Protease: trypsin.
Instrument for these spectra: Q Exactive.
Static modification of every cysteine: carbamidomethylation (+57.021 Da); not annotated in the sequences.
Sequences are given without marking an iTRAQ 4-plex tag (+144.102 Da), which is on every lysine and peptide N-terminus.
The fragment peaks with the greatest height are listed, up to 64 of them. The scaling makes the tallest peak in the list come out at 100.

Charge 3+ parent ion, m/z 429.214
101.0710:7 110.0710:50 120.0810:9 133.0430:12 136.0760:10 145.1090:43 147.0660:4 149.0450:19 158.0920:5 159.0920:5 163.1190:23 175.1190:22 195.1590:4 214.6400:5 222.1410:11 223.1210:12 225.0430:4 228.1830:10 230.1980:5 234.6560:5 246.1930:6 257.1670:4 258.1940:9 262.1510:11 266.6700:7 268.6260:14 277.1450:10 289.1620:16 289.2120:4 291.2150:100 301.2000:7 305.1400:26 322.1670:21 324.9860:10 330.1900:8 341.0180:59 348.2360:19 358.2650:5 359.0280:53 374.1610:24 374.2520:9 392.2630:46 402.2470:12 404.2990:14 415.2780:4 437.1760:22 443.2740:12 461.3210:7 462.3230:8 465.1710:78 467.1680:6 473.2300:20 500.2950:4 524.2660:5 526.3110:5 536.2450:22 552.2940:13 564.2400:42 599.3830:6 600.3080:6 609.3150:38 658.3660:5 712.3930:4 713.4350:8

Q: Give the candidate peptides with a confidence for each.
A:
1. CCVIGCTK [99%]

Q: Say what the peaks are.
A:
ion	m/z
y_1	291.2150
b_2	465.1710
y_2	392.2630
whole tag	145.1090
b_3	564.2400
y_4	609.3150
b_1	305.1400
a_2	437.1760
a_3	536.2450
y_3	552.2940
imm. C(cam)	133.0430
a_1	277.1450
y_2-H2O	374.2520

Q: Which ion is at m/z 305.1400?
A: The ion at m/z 305.1400 is b_1, corresponding to the first residue (C), charge 1+.

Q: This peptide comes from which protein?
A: Insulin-like peptide INSL6 (Insl6, Q9QY05), residues 171 to 178.

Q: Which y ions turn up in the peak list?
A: y1, y2, y3 and y4.